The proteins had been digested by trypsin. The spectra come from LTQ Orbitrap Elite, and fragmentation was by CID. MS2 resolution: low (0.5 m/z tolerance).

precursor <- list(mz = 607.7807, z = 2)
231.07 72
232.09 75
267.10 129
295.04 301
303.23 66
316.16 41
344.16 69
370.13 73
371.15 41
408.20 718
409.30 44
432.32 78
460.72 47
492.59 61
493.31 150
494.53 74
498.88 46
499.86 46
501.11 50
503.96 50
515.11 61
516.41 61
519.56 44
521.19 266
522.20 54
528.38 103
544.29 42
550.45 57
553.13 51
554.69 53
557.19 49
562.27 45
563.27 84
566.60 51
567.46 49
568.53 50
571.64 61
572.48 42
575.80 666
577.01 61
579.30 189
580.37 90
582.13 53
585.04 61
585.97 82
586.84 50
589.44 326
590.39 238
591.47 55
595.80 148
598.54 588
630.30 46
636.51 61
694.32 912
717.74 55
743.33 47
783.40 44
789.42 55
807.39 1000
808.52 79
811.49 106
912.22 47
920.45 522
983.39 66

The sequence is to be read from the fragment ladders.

The uncharged mass of the precursor at m/z 607.7807 (2+) is 1213.547 Da.

y series read C-terminus first; origin at water plus a proton (19.018):
y2 232.09: +213.07 = perhaps G + R, or N + V (order unknown)
y3 303.23: +71.14 = A
y4 432.32: +129.09 = E
y5 579.30: +146.98 = possibly F, or M(+15.99)
y6 694.32: +115.02 = D
y7 807.39: +113.07 = L/I
y8 920.45: +113.06 = L/I
Beyond the last y ion, up to the whole peptide (MH+): 294.10 = perhaps F + F, or F + M(+15.99), or M + Y, or M(+15.99) + M(+15.99) (order unknown)

From a start of one proton (1.007), the b ions read from the N-terminal end:
b2 295.04: +294.03 = perhaps F + F, or F + M(+15.99), or M + Y, or M(+15.99) + M(+15.99) (order unknown)
b3 408.20: +113.16 = L/I
b4 521.19: +112.99 = L/I
b6 783.40: +262.21 = perhaps D + F, or D + M(+15.99), or M + M, or V + Y (order unknown)
b8 983.39: +199.99 = perhaps A + E, or C + P, or L/I + S, or T + V (order unknown)
(MH+ - H2O) less the final b ion: 213.15 = perhaps G + R, or N + V (order unknown)

Combined: <294.03>LLD<146.98>EA<213.07>. These steps give only the mass of each gap. I and L are not distinguished.

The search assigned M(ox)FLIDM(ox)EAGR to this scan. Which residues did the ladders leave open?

M(ox)F accounts for the 294.03 gap (calc. 294.104).
M(ox) accounts for the 146.98 gap (calc. 147.035).
GR accounts for the 213.07 gap (calc. 213.123).
Calculated mass 1213.547 Da; observed 1213.547 Da.

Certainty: 99%
Peak assignments:
y_2 232.09
a_2 267.10
b_2 295.04
y_3 303.23
b_3 408.20
b_3 iso1 409.30
y_4 432.32
y_8^2 460.72
a_4 493.31
b_4 521.19
b_4 iso1 522.20
y_5-NH3 562.27
y_5 579.30
y_5 iso1 580.37
prec-H2O^2 598.54
y_6 694.32
b_6 783.40
y_7-H2O 789.42
y_7 807.39
y_7 iso1 808.52
y_8 920.45
b_8 983.39